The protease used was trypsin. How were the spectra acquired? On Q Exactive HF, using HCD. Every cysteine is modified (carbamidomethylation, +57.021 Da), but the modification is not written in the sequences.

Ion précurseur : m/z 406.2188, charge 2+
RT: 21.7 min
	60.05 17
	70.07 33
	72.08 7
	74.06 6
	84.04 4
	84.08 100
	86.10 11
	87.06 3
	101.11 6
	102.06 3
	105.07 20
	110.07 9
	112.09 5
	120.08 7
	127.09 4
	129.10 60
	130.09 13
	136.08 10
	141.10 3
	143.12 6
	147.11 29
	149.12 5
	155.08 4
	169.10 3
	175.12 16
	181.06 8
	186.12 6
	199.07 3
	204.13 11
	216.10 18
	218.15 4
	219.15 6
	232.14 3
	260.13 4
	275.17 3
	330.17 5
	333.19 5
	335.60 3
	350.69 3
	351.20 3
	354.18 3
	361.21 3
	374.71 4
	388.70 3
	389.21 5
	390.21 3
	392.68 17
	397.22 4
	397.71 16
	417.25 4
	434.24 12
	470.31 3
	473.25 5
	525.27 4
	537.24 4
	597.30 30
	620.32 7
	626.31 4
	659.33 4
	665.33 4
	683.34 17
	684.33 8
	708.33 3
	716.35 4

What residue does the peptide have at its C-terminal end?
Residue: lysine (K).

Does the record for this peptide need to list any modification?
None to report.

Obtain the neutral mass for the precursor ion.
Using (m/z − 1.00728) × 2, the mass is 810.423 Da.

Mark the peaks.
147.11 (y1+) | 204.13 (y2+) | 351.20 (y3+) | 525.27 (y5+) | 626.31 (y6+) | 683.34 (y7+) | 186.12 (b2+) | 665.33 (b7+) | 129.10 (y1-H2O+) | 130.09 (y1-NH3+) | 169.10 (b2-NH3+) | 101.11 (a1+) | 397.22 (precursor-H2O++) | 397.71 (precursor-NH3++) | 60.05 (immonium S) | 74.06 (immonium T) | 84.08 (immonium K-NH3) | 120.08 (immonium F)

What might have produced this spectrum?
KGTSSFGK, probability 0.99